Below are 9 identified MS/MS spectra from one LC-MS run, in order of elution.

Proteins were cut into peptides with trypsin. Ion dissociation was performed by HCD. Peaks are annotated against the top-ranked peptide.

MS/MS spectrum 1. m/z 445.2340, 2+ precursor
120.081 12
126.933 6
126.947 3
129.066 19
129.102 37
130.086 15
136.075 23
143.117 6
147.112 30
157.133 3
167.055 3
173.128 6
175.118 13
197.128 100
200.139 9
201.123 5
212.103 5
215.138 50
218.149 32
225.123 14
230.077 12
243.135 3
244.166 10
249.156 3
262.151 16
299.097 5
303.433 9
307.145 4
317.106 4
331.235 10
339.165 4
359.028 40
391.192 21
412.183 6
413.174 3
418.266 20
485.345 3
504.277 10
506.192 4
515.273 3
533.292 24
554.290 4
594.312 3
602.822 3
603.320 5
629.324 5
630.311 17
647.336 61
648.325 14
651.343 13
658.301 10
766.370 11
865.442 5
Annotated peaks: y1-H2O = 129.102, y1-NH3 = 130.086, y1 = 147.112, y2-H2O = 200.139, y2-NH3 = 201.123, a2 = 215.138, y2 = 218.149, b2-H2O = 225.123, b2 = 243.135, y3 = 331.235, b3-H2O = 339.165, y4 = 418.266, y5 = 533.292, y6-H2O = 629.324, y6-NH3 = 630.311, y6 = 647.336
Likeliest peptide: EINDSIAK 0.98
Intensity explained: 44%
Order not shown by the fragments: E1-I2

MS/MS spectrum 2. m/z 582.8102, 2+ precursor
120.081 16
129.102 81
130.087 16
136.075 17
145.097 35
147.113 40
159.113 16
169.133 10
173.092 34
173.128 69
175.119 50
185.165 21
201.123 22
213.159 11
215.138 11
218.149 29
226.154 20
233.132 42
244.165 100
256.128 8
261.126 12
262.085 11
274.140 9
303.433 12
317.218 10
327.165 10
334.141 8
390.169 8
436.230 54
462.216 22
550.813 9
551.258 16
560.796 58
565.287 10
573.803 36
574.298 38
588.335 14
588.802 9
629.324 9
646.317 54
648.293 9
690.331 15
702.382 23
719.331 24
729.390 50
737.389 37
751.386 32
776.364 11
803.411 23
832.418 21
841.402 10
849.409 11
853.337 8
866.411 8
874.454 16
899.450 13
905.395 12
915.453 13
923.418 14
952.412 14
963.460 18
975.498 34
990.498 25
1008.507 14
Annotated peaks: F immonium = 120.081, a2 = 145.097, b2 = 173.092, y1 = 175.119, b3-H2O = 256.128, b3 = 274.140, b4-H2O = 327.165, y3 = 436.230, y4 = 551.258, parent-H2O(2+) = 573.803, parent-NH3(2+) = 574.298, y5-NH3 = 690.331, b7 = 729.390, y6-NH3 = 803.411, y7-NH3 = 874.454, y8-NH3 = 975.498, b9 = 990.498
Likeliest peptide: TATAIRDFNR 0.85
Intensity explained: 31%
Order not shown by the fragments: T1-A2, A4-R6, F8-N9

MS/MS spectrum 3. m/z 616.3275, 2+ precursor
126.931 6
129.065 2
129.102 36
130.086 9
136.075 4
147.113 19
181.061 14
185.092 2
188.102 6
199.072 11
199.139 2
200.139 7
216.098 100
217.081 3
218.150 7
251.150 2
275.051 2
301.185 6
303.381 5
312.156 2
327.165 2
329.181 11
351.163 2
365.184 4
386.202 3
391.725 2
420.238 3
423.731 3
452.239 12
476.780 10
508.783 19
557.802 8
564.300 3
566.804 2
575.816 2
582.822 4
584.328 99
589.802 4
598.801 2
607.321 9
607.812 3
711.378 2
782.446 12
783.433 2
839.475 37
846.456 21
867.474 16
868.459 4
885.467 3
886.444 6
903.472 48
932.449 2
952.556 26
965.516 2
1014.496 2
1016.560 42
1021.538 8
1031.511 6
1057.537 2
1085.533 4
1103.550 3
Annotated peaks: y1-H2O = 129.102, y1-NH3 = 130.086, y1 = 147.113, a2 = 188.102, b2-NH3 = 199.072, y2-H2O = 200.139, b2 = 216.098, y2 = 218.150, a3 = 301.185, b3-NH3 = 312.156, b3 = 329.181, y3 = 365.184, b4 = 386.202, y8-CH4SO(2+) = 420.238, y7(2+) = 423.731, y8(2+) = 452.239, y9-CH4SO(2+) = 476.780, y9(2+) = 508.783, y10-NH3(2+) = 564.300, parent-CH4SO(2+) = 584.328, parent-H2O(2+) = 607.321, parent-NH3(2+) = 607.812, a8 = 839.475, y7 = 846.456, b8 = 867.474, y8-H2O = 885.467, y8-NH3 = 886.444, y8 = 903.472, y9-CH4SO = 952.556, b9 = 1014.496, y9 = 1016.560, b10-CH4SO = 1021.538, b10 = 1085.533
Likeliest peptide: SQLGPLRDM[Oxidation]AK 0.90
Intensity explained: 85%
Order not shown by the fragments: S1-Q2, P5-D8

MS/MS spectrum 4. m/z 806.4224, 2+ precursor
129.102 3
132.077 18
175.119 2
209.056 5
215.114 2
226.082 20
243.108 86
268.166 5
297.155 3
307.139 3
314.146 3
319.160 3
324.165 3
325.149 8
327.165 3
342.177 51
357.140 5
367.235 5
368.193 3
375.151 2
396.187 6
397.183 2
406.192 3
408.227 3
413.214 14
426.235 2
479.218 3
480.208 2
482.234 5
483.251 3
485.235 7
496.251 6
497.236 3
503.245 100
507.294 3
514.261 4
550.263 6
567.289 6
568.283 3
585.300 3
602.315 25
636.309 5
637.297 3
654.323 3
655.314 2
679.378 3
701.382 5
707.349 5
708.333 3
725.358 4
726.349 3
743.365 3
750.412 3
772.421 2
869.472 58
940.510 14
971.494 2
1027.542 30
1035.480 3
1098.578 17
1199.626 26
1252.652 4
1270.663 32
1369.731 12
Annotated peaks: y1-H2O = 129.102, a2 = 215.114, b2-NH3 = 226.082, b2 = 243.108, PAV internal = 268.166, y3 = 319.160, b3-H2O = 324.165, b3-NH3 = 325.149, ASAP internal = 327.165, b3 = 342.177, PSGD internal = 357.140, PAVV internal = 367.235, b4-NH3 = 396.187, y4 = 406.192, b4 = 413.214, y9-H2O(2+) = 426.235, y5-H2O = 485.235, b5-H2O = 496.251, b5-NH3 = 497.236, y5 = 503.245, b5 = 514.261, b6-H2O = 567.289, b6 = 585.300, y6 = 602.315, b7-H2O = 654.323, y7 = 701.382, b8-H2O = 725.358, b8 = 743.365, y8 = 772.421, y9 = 869.472, y10 = 940.510, y11 = 1027.542, y12 = 1098.578, y13 = 1199.626, y14-H2O = 1252.652, y14 = 1270.663, y15 = 1369.731
Likeliest peptide: NQVATASAPAVVPSGDK 0.99
Intensity explained: 85%
Order not shown by the fragments: N1-Q2, G15-K17

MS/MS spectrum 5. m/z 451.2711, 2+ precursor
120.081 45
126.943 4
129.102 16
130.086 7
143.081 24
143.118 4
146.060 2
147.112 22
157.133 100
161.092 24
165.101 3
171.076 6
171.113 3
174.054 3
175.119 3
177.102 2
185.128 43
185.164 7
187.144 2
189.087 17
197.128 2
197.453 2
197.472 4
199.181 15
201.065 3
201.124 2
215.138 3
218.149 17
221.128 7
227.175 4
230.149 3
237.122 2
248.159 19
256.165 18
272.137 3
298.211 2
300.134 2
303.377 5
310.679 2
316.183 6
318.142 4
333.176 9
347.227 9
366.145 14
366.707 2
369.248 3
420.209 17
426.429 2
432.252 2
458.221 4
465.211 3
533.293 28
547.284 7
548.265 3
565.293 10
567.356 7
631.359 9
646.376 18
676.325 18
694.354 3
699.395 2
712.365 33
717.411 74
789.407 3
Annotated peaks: y1-H2O = 129.102, y1-NH3 = 130.086, y1 = 147.112, a2 = 157.133, b2 = 185.128, LI-CO internal = 199.181, y2-NH3 = 201.124, y2 = 218.149, LI internal = 227.175, b3 = 256.165, IAL internal = 298.211, y3 = 333.176, b4 = 369.248, y4 = 420.209, y5 = 533.293, y6 = 646.376, y7-H2O = 699.395, y7 = 717.411
Likeliest peptide: AIALISDAK 0.99
Intensity explained: 53%
Order not shown by the fragments: A1-I2

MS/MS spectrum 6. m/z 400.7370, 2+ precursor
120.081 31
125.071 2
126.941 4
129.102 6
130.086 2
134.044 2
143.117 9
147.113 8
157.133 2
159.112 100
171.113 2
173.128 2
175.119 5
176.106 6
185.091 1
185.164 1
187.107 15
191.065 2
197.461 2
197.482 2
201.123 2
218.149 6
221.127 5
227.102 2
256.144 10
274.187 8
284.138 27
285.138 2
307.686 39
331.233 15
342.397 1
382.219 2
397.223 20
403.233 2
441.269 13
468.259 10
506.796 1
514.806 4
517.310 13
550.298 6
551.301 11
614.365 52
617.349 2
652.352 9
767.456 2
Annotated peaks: y1-H2O = 129.102, y1-NH3 = 130.086, y1 = 147.113, a2 = 159.112, b2 = 187.107, y2-NH3 = 201.123, y2 = 218.149, PW-CO internal = 256.144, PW internal = 284.138, y5(2+) = 307.686, y3 = 331.233, PWL internal = 397.223, PWLA internal = 468.259, y4 = 517.310, y5 = 614.365
Likeliest peptide: SVPWLAK 0.85
Intensity explained: 69%
Protein match: cGMP-dependent protein kinase (Prkg1, A0A2B4SR44)
Taxon: Stylophora pistillata
Order not shown by the fragments: S1-V2

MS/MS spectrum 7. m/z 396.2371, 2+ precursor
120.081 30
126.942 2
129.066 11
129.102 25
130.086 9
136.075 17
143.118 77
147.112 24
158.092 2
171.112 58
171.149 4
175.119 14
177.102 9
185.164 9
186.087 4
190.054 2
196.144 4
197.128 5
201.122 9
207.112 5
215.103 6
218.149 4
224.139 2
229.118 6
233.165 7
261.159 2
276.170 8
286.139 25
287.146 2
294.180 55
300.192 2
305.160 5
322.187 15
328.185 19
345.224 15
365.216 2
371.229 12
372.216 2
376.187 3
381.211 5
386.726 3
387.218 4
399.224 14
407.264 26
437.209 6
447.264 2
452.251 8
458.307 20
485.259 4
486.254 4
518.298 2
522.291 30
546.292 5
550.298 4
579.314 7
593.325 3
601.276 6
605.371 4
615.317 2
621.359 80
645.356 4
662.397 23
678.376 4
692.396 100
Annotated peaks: F immonium = 120.081, y1-H2O = 129.102, y1-NH3 = 130.086, a2 = 143.118, y1 = 147.112, b2 = 171.112, DI-CO internal = 201.122, VD internal = 215.103, DI internal = 229.118, IF-CO internal = 233.165, IF internal = 261.159, y2-H2O = 276.170, AVD internal = 286.139, y2 = 294.180, VDI internal = 328.185, DIF internal = 376.187, AVDI internal = 399.224, y3 = 407.264, y4 = 522.291, y5 = 621.359, b6 = 645.356, y6 = 692.396
Likeliest peptide: VAVDIFK 0.98
Intensity explained: 70%
Order not shown by the fragments: none

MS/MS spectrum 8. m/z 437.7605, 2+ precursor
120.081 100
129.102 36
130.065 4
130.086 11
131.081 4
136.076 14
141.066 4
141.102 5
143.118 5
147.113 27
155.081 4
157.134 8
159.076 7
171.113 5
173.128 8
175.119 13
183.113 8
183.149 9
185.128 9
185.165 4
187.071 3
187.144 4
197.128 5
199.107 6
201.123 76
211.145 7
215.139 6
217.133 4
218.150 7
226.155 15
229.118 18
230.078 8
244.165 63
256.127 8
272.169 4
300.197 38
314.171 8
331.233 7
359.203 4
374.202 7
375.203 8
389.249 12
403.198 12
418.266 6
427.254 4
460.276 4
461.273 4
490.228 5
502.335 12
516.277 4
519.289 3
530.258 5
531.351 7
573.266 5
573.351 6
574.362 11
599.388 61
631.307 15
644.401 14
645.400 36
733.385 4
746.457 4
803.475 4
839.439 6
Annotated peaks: F immonium = 120.081, y1 = 175.119, y5(2+) = 300.197, y3 = 389.249, y4 = 502.335, y5 = 599.388, y6 = 746.457, y7 = 803.475
Likeliest peptide: AGFPLTLR 0.95
Intensity explained: 29%
Order not shown by the fragments: T6-L7

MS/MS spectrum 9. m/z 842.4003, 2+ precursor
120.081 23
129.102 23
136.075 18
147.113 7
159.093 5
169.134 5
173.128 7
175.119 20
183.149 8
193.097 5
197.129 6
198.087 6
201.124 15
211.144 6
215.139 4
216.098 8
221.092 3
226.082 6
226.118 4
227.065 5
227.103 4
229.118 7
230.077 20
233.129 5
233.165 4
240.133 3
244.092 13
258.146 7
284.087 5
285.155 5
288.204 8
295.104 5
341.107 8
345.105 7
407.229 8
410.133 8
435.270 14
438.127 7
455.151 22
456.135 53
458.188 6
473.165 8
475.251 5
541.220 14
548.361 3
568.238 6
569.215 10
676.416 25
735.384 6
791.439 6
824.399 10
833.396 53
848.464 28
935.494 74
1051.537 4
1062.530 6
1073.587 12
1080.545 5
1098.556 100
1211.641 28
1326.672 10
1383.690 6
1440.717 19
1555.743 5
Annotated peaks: F immonium = 120.081, Y immonium = 136.075, y1 = 175.119, DI-CO internal = 201.124, a2 = 216.098, b2-H2O = 226.082, b2-NH3 = 227.065, DI internal = 229.118, DGG internal = 230.077, b2 = 244.092, b3-NH3 = 284.087, y2 = 288.204, b4-NH3 = 341.107, DGGD internal = 345.105, y3 = 435.270, b5-H2O = 455.151, b5-NH3 = 456.135, b5 = 473.165, y4 = 548.361, b6-H2O = 568.238, b6-NH3 = 569.215, y5 = 676.416, y6 = 791.439, parent-H2O(2+) = 833.396, y7 = 848.464, y8 = 935.494, y9-H2O = 1080.545, y9 = 1098.556, y10 = 1211.641, y11 = 1326.672, y12 = 1383.690, y13 = 1440.717, y14 = 1555.743
Likeliest peptide: QDGGDIYSGDQIFLR 0.99
Intensity explained: 75%
Order not shown by the fragments: none